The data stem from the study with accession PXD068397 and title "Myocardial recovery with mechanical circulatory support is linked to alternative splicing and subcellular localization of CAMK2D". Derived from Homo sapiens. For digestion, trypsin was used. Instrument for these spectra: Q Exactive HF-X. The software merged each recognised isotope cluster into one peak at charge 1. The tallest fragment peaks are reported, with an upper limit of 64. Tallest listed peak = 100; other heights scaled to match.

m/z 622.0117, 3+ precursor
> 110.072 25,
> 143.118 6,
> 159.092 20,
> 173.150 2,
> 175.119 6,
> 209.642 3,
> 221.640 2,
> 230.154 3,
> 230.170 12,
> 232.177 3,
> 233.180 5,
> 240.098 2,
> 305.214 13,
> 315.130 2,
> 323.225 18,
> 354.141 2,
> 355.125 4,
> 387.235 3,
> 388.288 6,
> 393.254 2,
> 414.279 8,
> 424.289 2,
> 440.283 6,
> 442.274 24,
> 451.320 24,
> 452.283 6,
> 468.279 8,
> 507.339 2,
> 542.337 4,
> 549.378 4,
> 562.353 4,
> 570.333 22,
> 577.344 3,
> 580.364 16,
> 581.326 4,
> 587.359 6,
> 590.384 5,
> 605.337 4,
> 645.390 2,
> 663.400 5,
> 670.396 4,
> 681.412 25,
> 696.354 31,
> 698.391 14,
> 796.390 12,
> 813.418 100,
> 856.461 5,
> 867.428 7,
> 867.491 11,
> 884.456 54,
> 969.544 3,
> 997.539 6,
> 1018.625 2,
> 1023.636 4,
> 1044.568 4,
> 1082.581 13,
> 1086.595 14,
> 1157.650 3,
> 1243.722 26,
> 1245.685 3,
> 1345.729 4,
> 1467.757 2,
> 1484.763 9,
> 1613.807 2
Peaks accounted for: 110.072 is Imm-H, 159.092 is Imm-W, 221.640 is b1²⁺, 305.214 is whole tag, 315.130 is internal-QDA, 414.279 is a1, 442.274 is b1, 451.320 is y1, 542.337 is a2, 562.353 is y2-H2O, 570.333 is b2, 580.364 is y2, 663.400 is y3-H2O, 670.396 is a3, 681.412 is y3, 698.391 is b3, 796.390 is b4-NH3, 813.418 is b4, 856.461 is a5, 867.428 is b5-NH3, 867.491 is y4, 884.456 is b5, 969.544 is a6, 997.539 is b6
Suggested sequence: [+304.2071]-HQQDALWTEK[+304.2071]
Confidence: very high
Close rivals: none found
Modifications: a TMTpro tag on the N-terminus and a TMTpro tag on K10 | Error: -0.2 ppm | Matched intensity: 62% | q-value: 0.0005 | Species: Homo sapiens | Order not shown by the fragments: none